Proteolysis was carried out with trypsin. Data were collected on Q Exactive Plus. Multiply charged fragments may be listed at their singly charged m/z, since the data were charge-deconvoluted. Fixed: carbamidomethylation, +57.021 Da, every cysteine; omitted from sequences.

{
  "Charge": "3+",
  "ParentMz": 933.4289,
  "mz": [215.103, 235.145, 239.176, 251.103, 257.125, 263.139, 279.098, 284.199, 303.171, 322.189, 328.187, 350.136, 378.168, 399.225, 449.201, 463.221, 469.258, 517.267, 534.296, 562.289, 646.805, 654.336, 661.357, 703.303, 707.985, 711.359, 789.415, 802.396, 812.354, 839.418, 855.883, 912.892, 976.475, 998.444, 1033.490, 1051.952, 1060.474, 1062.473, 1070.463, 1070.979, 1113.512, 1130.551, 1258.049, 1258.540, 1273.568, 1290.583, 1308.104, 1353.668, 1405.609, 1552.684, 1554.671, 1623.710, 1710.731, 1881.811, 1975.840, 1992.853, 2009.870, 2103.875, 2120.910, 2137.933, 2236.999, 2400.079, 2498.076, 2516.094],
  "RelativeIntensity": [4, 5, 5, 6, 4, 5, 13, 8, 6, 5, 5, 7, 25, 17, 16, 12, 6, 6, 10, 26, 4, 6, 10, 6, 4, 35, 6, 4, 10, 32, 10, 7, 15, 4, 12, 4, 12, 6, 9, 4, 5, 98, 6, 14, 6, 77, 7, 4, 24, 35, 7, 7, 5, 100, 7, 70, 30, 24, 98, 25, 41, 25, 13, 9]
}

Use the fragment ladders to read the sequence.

Charge 3+ and m/z 933.4289 put the neutral mass of the precursor at 2797.265 Da.

y ions: C-terminus first, starting mass water plus a proton (19.018):
y2 322.189: +303.171 = a gap consistent with F + R
y3 469.258: +147.069 = F
y5 654.336: +185.078 = a gap consistent with A + N, or G + Q
y6 711.359: +57.023 = G
y7 839.418: +128.059 = Q
y8 976.475: +137.057 = H
y9 1033.490: +57.015 = G
y10 1130.551: +97.061 = P
y11 1290.583: +160.032 = C(+57.02)
y12 1405.609: +115.026 = D
y13 1552.684: +147.075 = F
y14 1623.710: +71.026 = A
y15 1710.731: +87.021 = S
y17 1881.811: +171.080 = a gap consistent with G + N
y18 2009.870: +128.059 = Q
y19 2137.933: +128.063 = Q
y20 2236.999: +99.066 = V
y21 2400.079: +163.080 = Y
Subtract the last y ion from the whole peptide (MH+): 398.19 = a gap that this step does not resolve

b ladder, starting at 1.007 for a proton, read from the N-terminus:
b 284.199: +283.192 = a gap that this step does not resolve
b 399.225: +115.026 = D
b 562.289: +163.064 = Y
b 661.357: +99.068 = V
b 789.415: +128.058 = Q

That gives <gap 283.192>DYVQQ<gap 171.080>SAFDCPGHQG<gap 185.078>F<gap 303.171>; these steps do not settle the rest.

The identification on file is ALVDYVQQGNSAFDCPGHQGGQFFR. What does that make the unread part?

- ALV: calculated 283.190, observed 283.192
- GN: calculated 171.064, observed 171.080
- GQ: calculated 185.080, observed 185.078
- FR: calculated 303.170, observed 303.171
Whole peptide: calculated 2797.267 Da, measured 2797.265.

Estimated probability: 99%
Fragment matches:
  1881.81 y17
  1130.55 y10
  2120.91 y19-NH3
  1290.58 y11
  1992.85 y18-NH3
  2237.00 y20
  1552.68 y13
  711.36 y6
  839.42 y7
  2009.87 y18
  562.29 b5
  378.17 internal VDY
  2400.08 y21
  2137.93 y19
  1405.61 y12
  399.23 b4
  976.48 y8
  1258.54 y22++ iso1
  279.10 internal DY
  2498.08 y22-NH3
  1060.47 y19-H2O++
  1033.49 y9
  812.35 y14++
  661.36 b6
  534.30 a5
  855.88 y15++
  284.20 b3
  1623.71 y14
  912.89 y16++
  251.10 internal DY-CO
  1273.57 y11-NH3
  703.30 y12++
  1258.05 y22++
  469.26 y3
  789.42 b7
  654.34 y5
  328.19 internal LVD
  1710.73 y15
  263.14 internal YV
  235.15 internal YV-CO
  322.19 y2
  257.13 internal QQ
  215.10 internal VD